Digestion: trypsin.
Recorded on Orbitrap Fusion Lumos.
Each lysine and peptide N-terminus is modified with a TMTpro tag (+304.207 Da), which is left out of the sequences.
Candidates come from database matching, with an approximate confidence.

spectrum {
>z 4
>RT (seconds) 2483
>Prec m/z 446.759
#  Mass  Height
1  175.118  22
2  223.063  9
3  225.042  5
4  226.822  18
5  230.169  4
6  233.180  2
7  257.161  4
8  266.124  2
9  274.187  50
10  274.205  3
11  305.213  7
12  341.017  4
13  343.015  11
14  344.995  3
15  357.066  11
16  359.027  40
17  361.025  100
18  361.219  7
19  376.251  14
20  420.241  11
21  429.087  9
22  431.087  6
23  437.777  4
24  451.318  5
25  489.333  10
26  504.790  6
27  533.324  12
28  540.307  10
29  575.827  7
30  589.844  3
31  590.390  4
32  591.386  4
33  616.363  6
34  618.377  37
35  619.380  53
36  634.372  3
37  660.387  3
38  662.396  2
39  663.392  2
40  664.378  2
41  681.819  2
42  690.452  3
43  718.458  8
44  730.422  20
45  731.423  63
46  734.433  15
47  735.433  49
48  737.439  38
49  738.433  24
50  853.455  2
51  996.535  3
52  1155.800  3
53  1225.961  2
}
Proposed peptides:
1. DLTAADGQTRK, strong
Observed mass: 1783.007 Da | Residues the ladder does not order: D6-R10
Assignments: whole tag at 305.213, b1 at 420.241, y1 at 451.318, y6++ at 504.790, b2 at 533.324, y7++ at 540.307, y8++ at 575.827, y2-NH3 at 590.390, b3-H2O at 616.363, b3 at 634.372, y3-H2O at 690.452